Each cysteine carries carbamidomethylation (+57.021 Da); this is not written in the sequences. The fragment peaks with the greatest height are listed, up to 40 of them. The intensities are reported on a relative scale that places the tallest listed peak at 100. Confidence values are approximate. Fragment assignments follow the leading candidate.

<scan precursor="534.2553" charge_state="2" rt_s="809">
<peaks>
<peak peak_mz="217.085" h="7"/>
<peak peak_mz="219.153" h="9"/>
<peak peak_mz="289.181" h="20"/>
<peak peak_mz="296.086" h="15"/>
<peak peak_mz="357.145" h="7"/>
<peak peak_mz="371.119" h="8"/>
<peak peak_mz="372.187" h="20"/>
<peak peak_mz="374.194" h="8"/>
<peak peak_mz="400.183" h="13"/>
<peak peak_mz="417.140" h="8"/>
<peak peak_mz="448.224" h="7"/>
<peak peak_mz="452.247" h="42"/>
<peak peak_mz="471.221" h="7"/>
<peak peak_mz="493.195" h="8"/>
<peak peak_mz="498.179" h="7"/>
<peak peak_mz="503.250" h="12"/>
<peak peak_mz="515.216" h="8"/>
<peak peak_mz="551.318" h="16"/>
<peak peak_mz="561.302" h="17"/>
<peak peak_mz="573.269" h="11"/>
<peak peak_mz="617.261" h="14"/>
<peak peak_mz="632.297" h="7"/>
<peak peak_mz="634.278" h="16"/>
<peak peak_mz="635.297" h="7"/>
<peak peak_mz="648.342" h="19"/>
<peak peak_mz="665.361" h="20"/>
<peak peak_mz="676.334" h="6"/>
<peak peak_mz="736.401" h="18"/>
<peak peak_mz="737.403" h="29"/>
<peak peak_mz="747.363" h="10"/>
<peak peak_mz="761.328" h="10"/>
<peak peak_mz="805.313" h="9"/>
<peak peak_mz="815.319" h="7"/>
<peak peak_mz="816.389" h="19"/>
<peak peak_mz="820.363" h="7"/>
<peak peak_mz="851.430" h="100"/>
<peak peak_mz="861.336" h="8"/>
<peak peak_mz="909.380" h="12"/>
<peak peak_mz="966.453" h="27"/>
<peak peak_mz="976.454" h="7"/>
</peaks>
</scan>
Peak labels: 217.085 -> b2 | 400.183 -> int(DANV) | 452.247 -> y4 | 551.318 -> y5 | 648.342 -> y6-NH3 | 665.361 -> y6 | 736.401 -> y7 | 851.430 -> y8 | 966.453 -> y9
Rank 1: TDDANVYAAK [very high]
PTMs: none
Formula: C45H70N12O18
Theoretical neutral mass: 1066.4931 Da
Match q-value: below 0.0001
Neutral mass: 1066.496 Da
Residues the ladder does not order: Y7-K10

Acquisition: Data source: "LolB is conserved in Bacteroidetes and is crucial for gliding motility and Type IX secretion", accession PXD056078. The biological source of the sample is Flavobacterium johnsoniae. Protease for the digest: trypsin. The experiment used timsTOF Pro as its mass spectrometer.